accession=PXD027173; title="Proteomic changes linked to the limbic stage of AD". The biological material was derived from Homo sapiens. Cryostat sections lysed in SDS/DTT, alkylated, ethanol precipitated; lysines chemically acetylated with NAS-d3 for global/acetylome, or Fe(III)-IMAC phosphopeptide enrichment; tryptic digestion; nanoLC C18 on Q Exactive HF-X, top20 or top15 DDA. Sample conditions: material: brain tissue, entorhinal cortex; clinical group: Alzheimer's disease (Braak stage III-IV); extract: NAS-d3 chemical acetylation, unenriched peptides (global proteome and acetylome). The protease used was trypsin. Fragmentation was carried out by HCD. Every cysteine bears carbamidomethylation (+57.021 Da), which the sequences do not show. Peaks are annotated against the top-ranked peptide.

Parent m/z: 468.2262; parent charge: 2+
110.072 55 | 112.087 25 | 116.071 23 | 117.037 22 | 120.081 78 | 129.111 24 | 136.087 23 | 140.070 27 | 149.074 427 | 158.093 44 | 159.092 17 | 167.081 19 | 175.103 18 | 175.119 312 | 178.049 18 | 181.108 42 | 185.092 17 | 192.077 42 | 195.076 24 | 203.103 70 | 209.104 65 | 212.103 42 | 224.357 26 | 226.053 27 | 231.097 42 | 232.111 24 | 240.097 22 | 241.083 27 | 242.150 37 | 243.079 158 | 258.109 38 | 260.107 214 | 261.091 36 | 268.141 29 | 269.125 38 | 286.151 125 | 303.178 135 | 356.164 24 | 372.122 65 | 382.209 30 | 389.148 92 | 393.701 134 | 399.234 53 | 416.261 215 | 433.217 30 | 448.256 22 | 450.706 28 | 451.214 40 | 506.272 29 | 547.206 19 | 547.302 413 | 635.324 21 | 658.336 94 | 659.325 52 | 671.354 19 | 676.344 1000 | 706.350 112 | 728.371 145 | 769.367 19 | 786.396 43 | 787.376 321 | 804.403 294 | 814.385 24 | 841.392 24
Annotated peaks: 175.119: y1 +R, 303.178: y2 +Q, 416.261: y3 +L, 547.302: y4 +M, 676.344: y5 +E, 804.403: y6 +Q, 260.107: b2 +MQ, 389.148: b3 +E, 158.093: y1-NH3, 286.151: y2-NH3, 399.234: y3-NH3, 658.336: y5-H2O, 786.396: y6-H2O, 787.376: y6-NH3, 393.701: y6-H2O 2+, 243.079: b2-NH3, 372.122: b3-NH3, 232.111: a2, 240.097: int(QE-H2O), 242.150: int(LQ), 258.109: int(QE), 261.091: int(EM), 112.087: R-NH3 immonium
Proposed peptides: {"MQEMLQR": "near certain, 99%"}
Mods: none | Calculated monoisotopic mass: 934.4365 Da | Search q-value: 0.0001 | Protein match: Septin-5 (SEPTIN5, Q99719) | Location: 355-361 | Precursor neutral mass: 934.438 Da